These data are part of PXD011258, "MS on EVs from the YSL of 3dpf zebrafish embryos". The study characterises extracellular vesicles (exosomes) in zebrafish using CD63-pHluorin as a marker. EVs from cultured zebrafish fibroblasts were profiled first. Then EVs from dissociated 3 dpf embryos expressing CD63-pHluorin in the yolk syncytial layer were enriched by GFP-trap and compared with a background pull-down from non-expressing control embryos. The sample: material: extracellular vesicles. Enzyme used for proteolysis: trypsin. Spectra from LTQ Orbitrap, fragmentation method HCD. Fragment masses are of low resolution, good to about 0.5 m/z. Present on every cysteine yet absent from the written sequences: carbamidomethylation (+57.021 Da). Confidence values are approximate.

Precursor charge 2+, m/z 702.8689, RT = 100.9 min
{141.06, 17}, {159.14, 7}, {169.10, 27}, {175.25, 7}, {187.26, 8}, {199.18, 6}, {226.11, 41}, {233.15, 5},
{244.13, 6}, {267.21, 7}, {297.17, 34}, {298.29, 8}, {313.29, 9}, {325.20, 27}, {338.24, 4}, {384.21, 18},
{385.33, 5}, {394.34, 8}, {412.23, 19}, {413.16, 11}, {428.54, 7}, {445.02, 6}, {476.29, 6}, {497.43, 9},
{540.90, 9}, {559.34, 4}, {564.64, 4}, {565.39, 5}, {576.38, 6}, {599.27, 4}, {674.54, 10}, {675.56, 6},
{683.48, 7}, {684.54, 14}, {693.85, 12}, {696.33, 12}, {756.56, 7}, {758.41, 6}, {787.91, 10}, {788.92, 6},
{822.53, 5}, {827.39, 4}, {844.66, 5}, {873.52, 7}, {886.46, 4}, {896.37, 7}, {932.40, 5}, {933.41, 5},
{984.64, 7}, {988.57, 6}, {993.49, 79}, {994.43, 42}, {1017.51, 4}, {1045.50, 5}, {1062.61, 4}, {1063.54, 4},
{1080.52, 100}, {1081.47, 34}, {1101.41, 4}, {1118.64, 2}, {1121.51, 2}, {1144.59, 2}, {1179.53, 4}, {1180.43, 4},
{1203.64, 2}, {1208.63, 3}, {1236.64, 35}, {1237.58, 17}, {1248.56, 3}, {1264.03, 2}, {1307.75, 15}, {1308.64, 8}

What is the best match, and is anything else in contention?
PAGVSPTVMNLYR, probability 99%

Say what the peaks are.
141.06 = a(2), 169.10 = b(2), 175.25 = y(1), 226.11 = b(3), 297.17 = a(4), 325.20 = b(4), 338.24 = y(2), 384.21 = a(5), 394.34 = b(5)-H2O, 412.23 = b(5), 497.43 = y(8)++, 540.90 = y(9)++, 565.39 = y(4), 693.85 = prec-H2O++, 696.33 = y(5), 822.53 = b(9)-H2O, 896.37 = y(7), 993.49 = y(8), 994.43 = y(8) isotope, 1062.61 = y(9)-H2O, 1063.54 = y(9)-NH3, 1080.52 = y(9), 1081.47 = y(9) isotope, 1179.53 = y(10), 1236.64 = y(11), 1237.58 = y(11) isotope, 1307.75 = y(12), 1308.64 = y(12) isotope

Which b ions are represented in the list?
b2, b3, b4 and b5.

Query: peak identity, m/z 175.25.
The ion y(1) accounts for m/z 175.25: the last residue (R), charge 1+.

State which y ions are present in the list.
y1, y2, y4, y5, y7, y8, y9, y10, y11 and y12.

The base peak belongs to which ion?
m/z 1080.52 corresponds to y(9), i.e. the last 9 residues (SPTVMNLYR), charge 1+.